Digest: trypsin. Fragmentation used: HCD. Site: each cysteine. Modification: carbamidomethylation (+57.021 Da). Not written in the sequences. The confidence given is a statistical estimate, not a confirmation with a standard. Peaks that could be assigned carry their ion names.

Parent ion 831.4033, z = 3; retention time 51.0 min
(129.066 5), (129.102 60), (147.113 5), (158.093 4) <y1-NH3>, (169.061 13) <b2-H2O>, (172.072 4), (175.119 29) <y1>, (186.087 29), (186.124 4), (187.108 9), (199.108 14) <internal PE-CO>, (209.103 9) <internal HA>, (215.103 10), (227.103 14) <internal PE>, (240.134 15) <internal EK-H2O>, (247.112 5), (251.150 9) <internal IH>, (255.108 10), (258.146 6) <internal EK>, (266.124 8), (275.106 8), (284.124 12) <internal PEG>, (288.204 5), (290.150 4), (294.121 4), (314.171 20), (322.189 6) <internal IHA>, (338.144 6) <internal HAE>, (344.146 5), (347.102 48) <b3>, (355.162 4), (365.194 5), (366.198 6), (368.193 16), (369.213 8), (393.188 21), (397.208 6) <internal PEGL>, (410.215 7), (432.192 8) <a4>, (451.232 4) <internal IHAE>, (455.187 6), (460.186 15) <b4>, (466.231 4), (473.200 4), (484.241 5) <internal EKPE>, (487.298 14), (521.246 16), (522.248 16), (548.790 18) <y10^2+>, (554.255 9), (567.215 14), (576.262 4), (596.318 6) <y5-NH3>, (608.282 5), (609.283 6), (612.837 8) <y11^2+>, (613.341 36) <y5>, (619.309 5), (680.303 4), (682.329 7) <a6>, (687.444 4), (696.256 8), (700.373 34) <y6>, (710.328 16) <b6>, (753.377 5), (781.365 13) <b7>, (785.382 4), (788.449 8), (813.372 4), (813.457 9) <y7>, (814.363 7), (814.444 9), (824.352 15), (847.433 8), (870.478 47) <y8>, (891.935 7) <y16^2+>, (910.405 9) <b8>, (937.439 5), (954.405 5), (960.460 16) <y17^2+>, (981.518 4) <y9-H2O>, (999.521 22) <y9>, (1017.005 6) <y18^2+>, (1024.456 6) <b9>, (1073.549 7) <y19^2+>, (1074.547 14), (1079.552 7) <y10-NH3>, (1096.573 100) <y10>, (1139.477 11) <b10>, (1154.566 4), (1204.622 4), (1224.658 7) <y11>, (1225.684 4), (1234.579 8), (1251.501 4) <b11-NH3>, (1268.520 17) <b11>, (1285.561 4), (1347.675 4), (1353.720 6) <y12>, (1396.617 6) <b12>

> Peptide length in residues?
It contains 22 residues.

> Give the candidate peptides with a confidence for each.
1) GQ[+0.9840]CIIHAENDEKPEGLSPNLNR (confidence 99%)

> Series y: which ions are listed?
y1, y5, y6, y7, y8, y9, y10, y11, y12, y16, y17, y18 and y19.

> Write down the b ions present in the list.
b3, b4, b6, b7, b8, b9, b10, b11 and b12.

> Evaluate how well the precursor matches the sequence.
From the calculated m/z, 831.3993, an error of +4.8 ppm follows.